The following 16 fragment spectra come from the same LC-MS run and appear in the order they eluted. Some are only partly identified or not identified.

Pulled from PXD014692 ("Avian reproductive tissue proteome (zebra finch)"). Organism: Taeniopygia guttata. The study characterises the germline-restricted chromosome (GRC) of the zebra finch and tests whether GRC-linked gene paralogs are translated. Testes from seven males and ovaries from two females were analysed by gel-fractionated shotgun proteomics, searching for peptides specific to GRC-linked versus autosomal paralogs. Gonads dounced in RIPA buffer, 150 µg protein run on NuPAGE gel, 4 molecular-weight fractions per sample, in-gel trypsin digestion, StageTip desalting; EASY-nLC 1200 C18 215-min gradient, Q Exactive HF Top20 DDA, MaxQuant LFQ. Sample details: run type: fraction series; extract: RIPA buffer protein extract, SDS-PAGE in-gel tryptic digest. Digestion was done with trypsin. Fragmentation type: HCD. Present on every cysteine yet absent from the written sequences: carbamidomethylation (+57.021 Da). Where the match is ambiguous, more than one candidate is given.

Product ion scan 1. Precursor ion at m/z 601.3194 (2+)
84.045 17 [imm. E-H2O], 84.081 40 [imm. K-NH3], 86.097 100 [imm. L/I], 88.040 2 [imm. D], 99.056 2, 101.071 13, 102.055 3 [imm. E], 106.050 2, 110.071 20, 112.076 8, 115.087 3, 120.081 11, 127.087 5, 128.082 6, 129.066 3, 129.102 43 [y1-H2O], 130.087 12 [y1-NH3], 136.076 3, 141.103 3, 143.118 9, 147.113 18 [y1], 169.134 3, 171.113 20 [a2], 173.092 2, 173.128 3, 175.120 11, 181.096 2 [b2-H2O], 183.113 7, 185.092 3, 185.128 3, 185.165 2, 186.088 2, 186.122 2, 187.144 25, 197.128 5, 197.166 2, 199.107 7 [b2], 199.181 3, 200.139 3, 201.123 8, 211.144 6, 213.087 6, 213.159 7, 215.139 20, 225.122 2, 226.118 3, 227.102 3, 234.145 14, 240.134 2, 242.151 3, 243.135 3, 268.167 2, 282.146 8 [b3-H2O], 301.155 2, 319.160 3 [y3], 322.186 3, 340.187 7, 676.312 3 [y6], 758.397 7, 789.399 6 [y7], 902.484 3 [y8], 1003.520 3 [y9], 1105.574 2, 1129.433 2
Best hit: PTTIIELDGDK
Chance of being right: 85%
Could also be: anything else - 15%
Modified residues: none
Formula: C52H88N12O20
Precursor error: +0.4 ppm
Residues whose order the peaks leave open: P1-T2, E6-D8, G9-D10

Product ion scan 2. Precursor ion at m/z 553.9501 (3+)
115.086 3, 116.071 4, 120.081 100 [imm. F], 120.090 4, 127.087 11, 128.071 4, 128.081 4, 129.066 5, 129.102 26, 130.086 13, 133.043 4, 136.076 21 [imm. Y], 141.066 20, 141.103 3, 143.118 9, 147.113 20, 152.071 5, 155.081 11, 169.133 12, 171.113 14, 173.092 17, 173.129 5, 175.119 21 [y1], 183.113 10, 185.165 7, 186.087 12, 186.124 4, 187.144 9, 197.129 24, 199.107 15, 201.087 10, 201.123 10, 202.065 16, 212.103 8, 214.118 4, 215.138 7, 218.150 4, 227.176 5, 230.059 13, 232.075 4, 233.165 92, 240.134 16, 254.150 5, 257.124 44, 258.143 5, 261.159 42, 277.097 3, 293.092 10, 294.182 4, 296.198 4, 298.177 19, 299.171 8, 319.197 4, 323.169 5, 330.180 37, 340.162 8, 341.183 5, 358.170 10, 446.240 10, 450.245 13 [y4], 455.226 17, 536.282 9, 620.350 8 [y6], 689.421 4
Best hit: KFYGPEGPYGIFAGR at M+1
Chance of being right: 30%
Could also be: anything else - 70%

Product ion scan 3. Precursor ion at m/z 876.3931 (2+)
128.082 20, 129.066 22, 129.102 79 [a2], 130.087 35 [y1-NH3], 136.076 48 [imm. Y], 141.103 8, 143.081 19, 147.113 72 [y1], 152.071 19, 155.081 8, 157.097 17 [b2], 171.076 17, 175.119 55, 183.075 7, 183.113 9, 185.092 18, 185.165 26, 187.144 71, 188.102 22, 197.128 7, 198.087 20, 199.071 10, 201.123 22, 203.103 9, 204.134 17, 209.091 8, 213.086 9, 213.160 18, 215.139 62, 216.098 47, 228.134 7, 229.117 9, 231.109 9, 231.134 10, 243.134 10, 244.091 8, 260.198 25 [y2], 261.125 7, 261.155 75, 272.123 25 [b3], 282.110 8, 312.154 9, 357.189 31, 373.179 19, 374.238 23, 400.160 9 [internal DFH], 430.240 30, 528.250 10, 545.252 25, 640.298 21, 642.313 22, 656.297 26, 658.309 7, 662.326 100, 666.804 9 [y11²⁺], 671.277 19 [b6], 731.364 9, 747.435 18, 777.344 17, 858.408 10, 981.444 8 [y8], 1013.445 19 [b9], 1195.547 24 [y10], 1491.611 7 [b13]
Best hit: GVDFHDVQDYADEIK at M+1
Chance of being right: 90%
Could also be: none close
Modified residues: none
Formula: C77H111N19O28
Taxon: Taeniopygia guttata
Residues whose order the peaks leave open: G1-V2, Q8-D9, Y10-E13

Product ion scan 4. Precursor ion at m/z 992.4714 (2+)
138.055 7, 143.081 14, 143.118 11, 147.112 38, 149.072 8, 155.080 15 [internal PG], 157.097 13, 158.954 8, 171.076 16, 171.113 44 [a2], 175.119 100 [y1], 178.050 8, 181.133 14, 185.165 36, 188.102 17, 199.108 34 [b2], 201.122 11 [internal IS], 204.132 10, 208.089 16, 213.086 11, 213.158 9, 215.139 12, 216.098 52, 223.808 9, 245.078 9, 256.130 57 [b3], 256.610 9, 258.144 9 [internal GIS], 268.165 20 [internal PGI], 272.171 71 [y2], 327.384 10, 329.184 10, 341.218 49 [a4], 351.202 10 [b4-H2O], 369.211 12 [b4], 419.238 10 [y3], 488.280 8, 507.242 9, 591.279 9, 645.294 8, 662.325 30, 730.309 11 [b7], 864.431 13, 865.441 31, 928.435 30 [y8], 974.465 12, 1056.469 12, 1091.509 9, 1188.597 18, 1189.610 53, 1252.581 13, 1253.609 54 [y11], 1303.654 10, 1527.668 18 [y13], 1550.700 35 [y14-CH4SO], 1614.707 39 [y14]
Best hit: TPGISCNPVQ(deam)GAM(ox)YAFPR at M+1
Chance of being right: 90%
Could also be: none close
Modified residues: deamidation on Q10 and oxidation on M13
Formula: C86H131N23O27S2
Taxon: Taeniopygia guttata
Residues whose order the peaks leave open: T1-P2, C6-N7, P8-Q10, G11-A15

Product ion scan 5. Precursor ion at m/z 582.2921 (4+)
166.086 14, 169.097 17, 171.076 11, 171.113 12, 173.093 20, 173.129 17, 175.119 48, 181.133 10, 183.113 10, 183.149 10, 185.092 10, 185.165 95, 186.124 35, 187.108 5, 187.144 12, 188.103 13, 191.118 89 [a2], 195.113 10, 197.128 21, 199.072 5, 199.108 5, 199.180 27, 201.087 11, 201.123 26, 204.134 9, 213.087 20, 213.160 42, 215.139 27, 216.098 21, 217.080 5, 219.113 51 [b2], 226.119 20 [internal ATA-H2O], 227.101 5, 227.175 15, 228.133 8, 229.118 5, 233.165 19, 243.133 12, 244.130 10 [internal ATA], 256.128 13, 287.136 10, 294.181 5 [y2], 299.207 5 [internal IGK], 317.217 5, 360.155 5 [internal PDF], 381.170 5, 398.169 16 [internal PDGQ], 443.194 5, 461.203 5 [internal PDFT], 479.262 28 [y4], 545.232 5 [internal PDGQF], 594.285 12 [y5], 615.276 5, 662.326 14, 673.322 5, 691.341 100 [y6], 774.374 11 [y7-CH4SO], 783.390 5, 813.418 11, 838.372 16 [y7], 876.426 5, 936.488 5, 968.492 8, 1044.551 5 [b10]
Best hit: AFIGKPAPDFTATAVM(ox)PDGQFK at M+1
Chance of being right: 90%
Could also be: none close
Modified residues: oxidation on M16
Formula: C107H161N25O31S
Residues whose order the peaks leave open: A1-F2, I3-F10, T11-V15, G19-Q20, F21-K22

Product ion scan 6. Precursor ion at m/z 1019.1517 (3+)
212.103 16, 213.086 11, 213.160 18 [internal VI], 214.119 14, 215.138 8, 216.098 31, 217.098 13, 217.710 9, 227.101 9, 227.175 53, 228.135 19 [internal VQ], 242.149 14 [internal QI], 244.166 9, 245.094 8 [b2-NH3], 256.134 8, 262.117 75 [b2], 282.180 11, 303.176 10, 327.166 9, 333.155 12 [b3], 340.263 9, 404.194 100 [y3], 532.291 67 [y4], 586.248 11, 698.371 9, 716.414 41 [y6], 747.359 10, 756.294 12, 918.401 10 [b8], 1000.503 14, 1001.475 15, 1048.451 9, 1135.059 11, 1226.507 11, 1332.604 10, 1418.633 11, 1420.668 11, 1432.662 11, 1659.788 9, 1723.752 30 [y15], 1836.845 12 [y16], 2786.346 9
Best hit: FNANEDVQISVISAM(ox)NEECAVAIKPCK at M+2
Chance of being right: 85%
Could also be: anything else - 15%
Modified residues: oxidation on M15
Formula: C128H209N35O45S3
Taxon: Taeniopygia guttata
Residues whose order the peaks leave open: F1-N2, N4-Q8, I9-V11, S13-V21, A22-I23, P25-K27

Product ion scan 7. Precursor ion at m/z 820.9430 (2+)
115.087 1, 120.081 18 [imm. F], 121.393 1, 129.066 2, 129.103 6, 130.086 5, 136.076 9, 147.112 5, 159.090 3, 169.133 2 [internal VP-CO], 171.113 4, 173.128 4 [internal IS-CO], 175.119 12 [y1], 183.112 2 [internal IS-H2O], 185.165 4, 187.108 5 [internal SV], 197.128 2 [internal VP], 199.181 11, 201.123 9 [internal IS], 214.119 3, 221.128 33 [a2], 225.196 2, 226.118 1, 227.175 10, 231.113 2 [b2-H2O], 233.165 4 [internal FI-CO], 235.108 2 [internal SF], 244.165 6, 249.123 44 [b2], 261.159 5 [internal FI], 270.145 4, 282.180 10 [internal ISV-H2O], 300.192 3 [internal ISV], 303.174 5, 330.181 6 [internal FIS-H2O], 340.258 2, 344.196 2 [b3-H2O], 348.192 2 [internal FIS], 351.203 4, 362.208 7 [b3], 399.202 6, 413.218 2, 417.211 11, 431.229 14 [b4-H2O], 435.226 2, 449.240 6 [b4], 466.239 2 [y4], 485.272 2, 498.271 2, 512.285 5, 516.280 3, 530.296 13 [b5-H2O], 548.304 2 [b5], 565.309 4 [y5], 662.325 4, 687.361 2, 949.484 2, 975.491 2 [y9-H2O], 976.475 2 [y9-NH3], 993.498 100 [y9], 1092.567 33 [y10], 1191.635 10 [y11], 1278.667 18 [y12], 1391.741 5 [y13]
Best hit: TFISVVPTTEVGSFR at M+1
Chance of being right: 99%
Could also be: none close
Modified residues: none
Formula: C75H118N18O23
Taxon: Taeniopygia guttata
Residues whose order the peaks leave open: T1-F2, P7-E10, G12-F14

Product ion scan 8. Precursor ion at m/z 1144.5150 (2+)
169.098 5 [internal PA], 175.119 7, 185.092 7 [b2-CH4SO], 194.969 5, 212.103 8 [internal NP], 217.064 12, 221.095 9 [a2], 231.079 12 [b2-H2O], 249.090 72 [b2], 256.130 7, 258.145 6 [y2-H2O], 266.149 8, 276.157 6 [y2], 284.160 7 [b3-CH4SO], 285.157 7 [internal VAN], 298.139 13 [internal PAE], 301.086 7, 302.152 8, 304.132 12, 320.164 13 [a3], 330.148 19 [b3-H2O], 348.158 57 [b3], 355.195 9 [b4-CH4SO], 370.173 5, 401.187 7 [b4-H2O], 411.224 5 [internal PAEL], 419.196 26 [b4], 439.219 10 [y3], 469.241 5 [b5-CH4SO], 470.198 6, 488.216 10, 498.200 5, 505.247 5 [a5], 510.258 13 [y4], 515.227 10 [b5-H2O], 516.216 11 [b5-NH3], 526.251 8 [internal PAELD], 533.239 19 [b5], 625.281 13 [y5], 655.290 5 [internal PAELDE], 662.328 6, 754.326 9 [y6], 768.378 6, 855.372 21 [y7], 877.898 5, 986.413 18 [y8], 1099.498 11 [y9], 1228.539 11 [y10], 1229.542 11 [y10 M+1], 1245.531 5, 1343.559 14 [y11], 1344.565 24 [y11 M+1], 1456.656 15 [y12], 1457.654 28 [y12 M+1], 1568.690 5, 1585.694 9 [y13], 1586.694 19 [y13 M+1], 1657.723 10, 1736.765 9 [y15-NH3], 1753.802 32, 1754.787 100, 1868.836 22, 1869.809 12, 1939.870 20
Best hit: M(ox)TVANPAELDELMTEDAYEK at M+2
Chance of being right: 99%
Could also be: none close
Modified residues: oxidation on M1
Formula: C96H152N22O38S2
Taxon: Taeniopygia guttata
Residues whose order the peaks leave open: M1-T2, P6-A7, E19-K20

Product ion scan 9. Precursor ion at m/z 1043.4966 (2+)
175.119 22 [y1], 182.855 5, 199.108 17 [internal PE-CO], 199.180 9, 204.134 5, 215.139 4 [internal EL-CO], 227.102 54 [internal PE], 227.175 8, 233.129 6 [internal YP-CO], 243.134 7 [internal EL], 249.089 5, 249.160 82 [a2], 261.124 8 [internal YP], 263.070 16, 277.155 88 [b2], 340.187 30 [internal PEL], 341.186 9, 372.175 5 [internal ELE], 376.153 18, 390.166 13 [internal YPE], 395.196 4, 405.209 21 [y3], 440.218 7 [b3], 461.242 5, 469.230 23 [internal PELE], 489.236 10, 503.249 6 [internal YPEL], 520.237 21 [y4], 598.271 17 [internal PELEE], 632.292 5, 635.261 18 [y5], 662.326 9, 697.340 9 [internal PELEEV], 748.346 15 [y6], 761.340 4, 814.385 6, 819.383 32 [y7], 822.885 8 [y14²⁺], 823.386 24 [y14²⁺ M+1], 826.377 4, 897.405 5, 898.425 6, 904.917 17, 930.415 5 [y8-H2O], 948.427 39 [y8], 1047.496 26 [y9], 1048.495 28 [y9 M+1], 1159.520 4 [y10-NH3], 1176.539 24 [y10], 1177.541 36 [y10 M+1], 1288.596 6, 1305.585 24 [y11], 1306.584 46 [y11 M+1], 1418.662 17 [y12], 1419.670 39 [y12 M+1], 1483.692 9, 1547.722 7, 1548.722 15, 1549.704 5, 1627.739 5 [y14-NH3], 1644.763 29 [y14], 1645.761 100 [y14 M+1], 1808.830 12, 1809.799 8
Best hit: IYYPELEEVEALDDTER at M+2
Chance of being right: 99%
Could also be: none close
Modified residues: none
Formula: C92H138N20O35
Taxon: Taeniopygia guttata
Residues whose order the peaks leave open: I1-Y2, P4-E5, T15-E16

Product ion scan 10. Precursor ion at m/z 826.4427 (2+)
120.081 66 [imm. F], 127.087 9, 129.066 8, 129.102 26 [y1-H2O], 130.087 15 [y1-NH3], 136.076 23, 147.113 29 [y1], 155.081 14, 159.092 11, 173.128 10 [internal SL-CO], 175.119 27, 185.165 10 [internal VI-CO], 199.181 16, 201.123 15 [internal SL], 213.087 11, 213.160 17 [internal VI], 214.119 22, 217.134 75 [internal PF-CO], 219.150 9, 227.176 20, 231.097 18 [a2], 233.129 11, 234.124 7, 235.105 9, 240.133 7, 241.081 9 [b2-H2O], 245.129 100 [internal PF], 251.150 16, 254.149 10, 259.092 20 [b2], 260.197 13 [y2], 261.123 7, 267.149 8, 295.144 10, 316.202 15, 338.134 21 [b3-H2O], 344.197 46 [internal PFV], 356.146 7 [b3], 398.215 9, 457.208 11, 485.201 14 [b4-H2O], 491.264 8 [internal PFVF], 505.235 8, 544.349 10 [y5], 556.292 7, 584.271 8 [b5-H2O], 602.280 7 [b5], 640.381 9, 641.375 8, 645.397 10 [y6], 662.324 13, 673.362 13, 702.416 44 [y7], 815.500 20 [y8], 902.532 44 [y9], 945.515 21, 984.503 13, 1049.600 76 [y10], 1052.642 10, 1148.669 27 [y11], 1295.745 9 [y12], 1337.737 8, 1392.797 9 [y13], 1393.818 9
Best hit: EQ(deam)PFVFSLGTGQVIK at M+1
Chance of being right: 90%
Could also be: none close
Modified residues: deamidation on Q2
Formula: C77H119N17O23
Residues whose order the peaks leave open: E1-Q2, G11-V13

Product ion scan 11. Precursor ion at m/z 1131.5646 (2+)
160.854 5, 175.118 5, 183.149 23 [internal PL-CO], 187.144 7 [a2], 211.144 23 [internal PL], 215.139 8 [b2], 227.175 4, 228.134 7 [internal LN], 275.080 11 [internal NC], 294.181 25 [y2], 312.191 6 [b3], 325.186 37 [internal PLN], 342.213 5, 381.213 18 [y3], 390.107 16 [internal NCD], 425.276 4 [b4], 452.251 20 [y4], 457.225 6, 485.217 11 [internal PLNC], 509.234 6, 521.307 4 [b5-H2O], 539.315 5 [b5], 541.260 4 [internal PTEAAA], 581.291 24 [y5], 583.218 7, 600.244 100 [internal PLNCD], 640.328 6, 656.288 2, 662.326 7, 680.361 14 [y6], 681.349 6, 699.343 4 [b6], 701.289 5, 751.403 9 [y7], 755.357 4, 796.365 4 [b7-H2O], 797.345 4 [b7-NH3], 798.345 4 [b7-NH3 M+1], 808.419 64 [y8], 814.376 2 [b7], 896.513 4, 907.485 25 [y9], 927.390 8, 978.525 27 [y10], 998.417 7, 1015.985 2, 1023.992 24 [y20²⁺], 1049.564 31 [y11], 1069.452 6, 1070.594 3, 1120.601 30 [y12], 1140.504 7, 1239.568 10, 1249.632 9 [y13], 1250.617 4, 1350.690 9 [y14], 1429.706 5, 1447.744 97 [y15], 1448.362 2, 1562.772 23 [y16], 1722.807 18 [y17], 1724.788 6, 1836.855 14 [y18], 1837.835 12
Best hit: LTPLNCDPTEAAAVGAVEASFK at M+1
Chance of being right: 99%
Could also be: none close
Modified residues: only the fixed ones
Formula: C98H157N25O34S
Taxon: Taeniopygia guttata
Residues whose order the peaks leave open: L1-T2, F21-K22

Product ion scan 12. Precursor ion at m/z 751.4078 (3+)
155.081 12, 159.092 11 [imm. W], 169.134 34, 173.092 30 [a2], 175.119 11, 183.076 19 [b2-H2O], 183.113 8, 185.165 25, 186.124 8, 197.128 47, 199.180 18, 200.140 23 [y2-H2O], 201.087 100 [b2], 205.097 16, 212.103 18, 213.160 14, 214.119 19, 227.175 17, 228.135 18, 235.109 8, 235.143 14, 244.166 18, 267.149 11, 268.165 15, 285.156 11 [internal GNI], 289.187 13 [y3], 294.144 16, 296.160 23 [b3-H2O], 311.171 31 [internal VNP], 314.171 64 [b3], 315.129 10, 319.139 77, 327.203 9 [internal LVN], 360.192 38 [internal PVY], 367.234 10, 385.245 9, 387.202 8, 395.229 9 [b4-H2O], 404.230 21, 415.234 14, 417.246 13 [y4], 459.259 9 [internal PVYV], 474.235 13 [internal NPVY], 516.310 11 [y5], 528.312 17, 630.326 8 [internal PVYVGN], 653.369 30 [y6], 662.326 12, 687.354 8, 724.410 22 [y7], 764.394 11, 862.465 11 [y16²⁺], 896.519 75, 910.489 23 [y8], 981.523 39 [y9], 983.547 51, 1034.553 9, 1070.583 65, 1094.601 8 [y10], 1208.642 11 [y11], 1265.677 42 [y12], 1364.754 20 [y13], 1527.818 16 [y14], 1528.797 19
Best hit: EALVNPVYVGNIAWAHVQAAK at M+2
Chance of being right: 95%
Could also be: none close
Modified residues: none
Formula: C104H160N28O28
Residues whose order the peaks leave open: E1-A2, V4-N5, P6-V7, A19-K21

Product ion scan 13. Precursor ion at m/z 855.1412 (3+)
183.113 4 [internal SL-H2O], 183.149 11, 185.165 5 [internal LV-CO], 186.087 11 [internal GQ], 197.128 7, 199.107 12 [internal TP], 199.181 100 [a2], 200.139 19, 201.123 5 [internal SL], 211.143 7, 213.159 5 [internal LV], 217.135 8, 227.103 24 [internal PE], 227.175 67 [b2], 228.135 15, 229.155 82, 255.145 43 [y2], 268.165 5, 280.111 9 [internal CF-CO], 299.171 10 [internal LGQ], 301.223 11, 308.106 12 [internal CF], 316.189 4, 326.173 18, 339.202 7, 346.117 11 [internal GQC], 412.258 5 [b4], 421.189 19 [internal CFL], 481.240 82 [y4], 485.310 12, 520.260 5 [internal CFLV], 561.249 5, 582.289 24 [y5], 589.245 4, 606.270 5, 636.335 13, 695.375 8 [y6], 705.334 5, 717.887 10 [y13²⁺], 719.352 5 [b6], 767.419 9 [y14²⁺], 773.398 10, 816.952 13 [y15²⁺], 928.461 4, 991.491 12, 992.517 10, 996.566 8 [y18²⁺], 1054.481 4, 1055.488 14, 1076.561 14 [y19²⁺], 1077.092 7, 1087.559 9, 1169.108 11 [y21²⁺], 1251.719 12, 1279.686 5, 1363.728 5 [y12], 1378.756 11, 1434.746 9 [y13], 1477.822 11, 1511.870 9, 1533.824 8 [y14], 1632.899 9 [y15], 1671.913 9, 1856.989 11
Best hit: LLGQCFLVVVATRNPSLLTPEVH
Chance of being right: 99%
Could also be: none close
Modified residues: only the fixed ones
Formula: C116H191N31O32S
Precursor error: +1.0 ppm
Residues whose order the peaks leave open: G3-Q4, L7-V8, T12-L17, P20-E21, V22-H23

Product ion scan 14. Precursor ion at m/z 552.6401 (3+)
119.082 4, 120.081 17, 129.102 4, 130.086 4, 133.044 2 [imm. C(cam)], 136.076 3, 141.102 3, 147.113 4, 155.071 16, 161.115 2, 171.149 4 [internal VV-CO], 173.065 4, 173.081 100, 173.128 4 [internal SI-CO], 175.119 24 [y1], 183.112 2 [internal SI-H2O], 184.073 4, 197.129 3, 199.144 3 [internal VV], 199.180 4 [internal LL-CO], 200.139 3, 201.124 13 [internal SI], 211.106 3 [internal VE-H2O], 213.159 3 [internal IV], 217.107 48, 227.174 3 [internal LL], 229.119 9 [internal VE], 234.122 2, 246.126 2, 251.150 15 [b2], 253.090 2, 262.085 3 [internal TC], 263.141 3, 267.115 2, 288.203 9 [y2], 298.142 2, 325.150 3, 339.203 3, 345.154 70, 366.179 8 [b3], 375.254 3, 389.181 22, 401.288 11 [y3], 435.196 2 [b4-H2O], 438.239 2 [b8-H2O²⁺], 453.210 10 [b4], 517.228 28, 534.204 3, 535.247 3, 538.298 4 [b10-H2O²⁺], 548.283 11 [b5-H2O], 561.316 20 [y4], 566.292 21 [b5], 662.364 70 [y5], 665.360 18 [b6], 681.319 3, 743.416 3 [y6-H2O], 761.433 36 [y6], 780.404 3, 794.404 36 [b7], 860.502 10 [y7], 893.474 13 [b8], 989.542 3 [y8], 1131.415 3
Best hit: LHDSIVEVVTCLLR at M+2
Chance of being right: 99%
Could also be: none close
Modified residues: only the fixed ones
Formula: C72H124N20O22S
Taxon: Taeniopygia guttata
Residues whose order the peaks leave open: L1-H2

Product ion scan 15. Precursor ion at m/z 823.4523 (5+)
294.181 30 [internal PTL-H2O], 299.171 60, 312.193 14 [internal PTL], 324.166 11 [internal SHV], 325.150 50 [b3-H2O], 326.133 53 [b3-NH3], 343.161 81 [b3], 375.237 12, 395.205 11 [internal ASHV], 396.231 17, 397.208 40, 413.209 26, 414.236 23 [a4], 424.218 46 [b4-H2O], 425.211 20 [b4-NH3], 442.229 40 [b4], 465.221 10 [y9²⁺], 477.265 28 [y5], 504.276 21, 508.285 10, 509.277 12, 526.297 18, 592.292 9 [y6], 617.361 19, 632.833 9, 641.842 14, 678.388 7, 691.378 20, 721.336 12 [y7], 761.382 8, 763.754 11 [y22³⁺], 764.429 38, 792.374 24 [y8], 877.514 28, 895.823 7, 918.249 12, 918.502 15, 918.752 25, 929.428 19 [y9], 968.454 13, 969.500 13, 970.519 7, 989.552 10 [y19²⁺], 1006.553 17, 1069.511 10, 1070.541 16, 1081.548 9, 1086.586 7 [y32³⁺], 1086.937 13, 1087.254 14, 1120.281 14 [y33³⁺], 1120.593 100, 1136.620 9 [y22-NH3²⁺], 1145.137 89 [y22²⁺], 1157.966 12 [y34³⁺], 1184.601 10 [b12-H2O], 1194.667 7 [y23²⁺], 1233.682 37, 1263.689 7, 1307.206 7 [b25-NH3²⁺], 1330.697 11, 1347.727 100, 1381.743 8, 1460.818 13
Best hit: QVDVPTLTGSFGILASHVPTLQVLRPGVVTVHAEDGTATK at M+2
Chance of being right: 90%
Could also be: none close
Modified residues: none
Formula: C183H300N50O57
Residues whose order the peaks leave open: Q1-D3, P5-T6, G9-H17, P19-L21, Q22-V31, G36-K40

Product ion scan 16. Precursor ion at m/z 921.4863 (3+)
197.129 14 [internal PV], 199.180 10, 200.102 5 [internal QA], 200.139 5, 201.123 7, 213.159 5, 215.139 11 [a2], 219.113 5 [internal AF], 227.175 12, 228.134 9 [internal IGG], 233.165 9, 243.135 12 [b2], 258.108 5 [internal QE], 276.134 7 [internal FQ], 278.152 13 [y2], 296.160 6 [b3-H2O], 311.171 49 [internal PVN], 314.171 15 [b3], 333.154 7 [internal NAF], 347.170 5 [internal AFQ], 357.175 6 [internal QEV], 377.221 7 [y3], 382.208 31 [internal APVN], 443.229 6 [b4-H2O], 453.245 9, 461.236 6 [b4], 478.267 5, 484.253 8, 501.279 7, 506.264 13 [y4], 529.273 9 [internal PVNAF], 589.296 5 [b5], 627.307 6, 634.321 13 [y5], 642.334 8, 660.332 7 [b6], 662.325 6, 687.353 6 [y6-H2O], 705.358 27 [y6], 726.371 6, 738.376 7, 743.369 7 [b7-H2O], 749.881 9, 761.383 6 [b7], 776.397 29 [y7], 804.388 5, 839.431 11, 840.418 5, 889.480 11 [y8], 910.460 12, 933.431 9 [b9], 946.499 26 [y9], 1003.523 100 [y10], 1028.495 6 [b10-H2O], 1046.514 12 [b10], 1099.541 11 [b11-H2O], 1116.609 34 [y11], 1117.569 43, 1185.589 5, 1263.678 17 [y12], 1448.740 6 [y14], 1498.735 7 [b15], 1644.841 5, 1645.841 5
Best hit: ELAFQATGDLAPVNAFIGGLAAQEVMK at M+1
Chance of being right: 99%
Could also be: none close
Modified residues: none
Formula: C124H197N31O38S
Taxon: Taeniopygia guttata
Residues whose order the peaks leave open: E1-L2, G8-D9, A11-V13, N14-A15, M26-K27